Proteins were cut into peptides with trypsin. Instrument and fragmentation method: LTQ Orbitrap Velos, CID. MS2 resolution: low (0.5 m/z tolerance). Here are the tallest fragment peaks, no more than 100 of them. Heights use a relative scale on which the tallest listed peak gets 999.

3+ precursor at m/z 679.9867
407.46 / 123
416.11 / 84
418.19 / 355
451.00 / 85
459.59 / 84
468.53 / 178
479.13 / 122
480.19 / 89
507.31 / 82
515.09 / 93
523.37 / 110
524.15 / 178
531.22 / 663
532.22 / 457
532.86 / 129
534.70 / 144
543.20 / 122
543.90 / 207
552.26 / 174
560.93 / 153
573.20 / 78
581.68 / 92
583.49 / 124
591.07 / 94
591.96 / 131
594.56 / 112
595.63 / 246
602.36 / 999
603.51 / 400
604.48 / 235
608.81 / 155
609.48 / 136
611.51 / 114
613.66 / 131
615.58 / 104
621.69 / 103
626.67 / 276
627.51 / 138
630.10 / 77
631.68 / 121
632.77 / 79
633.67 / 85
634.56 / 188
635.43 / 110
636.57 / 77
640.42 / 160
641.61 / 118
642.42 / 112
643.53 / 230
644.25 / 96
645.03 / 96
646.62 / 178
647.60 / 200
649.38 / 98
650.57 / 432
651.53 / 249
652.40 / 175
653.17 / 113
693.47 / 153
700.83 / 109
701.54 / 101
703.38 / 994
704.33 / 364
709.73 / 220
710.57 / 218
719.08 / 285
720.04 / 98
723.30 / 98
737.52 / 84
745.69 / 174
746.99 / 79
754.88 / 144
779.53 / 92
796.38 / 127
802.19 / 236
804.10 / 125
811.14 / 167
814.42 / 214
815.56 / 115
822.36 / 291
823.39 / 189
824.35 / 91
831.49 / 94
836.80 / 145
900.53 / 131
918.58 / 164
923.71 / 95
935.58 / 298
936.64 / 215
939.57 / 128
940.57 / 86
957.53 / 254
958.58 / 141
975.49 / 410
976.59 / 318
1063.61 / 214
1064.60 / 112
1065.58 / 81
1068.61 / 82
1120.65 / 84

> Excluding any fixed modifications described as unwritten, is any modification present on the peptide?
Yes, as follows: phosphorylation on Y17.

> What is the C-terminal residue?
Arginine (R).

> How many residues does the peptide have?
Residues: 18.

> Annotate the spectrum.
y2: 418.19
y3: 531.22
y4: 602.36
y5: 703.38
y6: 831.49
y8: 975.49
y10^2: 608.81
b7: 693.47
b8: 822.36
b9: 935.58
b9^2: 468.53
b10: 1063.61
b11: 1120.65
b11^2: 560.93
b14^2: 719.08
b16^2: 811.14
y6-17: 814.42
y4 isotope: 603.51
y5 isotope: 704.33
y6-17 isotope: 815.56
b8 isotope: 823.39
b9 isotope: 936.64
y8 isotope: 976.59
b10 isotope: 1064.60

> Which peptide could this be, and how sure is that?
SPNHGTVELQGSQTALY(ph)R
Confidence: 99%